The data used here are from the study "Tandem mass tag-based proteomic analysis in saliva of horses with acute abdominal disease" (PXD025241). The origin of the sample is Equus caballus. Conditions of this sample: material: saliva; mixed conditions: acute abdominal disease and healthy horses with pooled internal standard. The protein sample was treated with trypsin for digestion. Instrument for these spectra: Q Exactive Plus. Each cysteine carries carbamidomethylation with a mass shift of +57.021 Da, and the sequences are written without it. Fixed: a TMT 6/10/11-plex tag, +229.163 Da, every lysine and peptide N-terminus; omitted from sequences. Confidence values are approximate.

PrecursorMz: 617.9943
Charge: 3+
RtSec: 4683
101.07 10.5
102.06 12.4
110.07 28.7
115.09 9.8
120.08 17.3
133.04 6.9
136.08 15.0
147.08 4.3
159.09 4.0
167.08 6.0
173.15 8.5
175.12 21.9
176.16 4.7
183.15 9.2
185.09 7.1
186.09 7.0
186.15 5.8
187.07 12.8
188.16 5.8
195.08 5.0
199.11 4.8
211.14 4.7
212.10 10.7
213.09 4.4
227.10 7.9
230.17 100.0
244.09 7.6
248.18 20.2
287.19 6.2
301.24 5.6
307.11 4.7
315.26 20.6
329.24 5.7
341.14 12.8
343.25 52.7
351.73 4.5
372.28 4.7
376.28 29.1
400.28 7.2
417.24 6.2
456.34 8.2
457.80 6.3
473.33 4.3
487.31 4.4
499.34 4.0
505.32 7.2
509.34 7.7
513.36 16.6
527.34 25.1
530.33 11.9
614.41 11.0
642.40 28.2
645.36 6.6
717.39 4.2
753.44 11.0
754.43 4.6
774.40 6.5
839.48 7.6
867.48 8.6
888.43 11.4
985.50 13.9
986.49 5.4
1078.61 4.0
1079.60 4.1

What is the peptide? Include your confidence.
IPSPENPNEDILER
Confidence in the match: 99%

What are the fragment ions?
102.06 [imm. E]; 175.12 [y1]; 230.17 [cleaved tag]; 315.26 [a1]; 341.14 [int PEN]; 343.25 [b1]; 417.24 [y3]; 499.34 [a3]; 509.34 [b3-H2O]; 527.34 [b3]; 530.33 [y4]; 645.36 [y5]; 753.44 [b5]; 774.40 [y6]; 839.48 [a6]; 867.48 [b6]; 888.43 [y7]; 985.50 [y8]

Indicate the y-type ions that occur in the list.
y1, y3, y4, y5, y6, y7 and y8.

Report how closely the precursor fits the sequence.
Expected m/z 617.9932; deviation +1.8 ppm.

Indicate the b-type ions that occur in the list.
b1, b3, b5 and b6.

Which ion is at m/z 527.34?
The peak at m/z 527.34 belongs to b3, i.e. the first 3 residues (IPS), charge 1+.